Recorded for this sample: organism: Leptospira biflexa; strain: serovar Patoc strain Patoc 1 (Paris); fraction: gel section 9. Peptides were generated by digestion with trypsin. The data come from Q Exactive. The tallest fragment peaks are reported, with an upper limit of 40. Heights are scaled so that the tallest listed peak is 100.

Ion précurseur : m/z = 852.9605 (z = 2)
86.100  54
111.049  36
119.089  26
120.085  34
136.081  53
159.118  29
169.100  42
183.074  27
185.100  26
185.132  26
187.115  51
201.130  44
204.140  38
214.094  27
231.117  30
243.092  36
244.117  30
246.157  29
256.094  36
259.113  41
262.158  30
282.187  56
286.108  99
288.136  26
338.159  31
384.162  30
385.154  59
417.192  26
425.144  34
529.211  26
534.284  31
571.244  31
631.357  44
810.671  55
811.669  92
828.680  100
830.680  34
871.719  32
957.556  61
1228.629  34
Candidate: EFGSVDILVNNAGITR (0.60)
Neutral mass: 1703.906 Da
Fragment assignments: y9 at 957.556 | y6 at 631.357 | b2-H2O at 259.113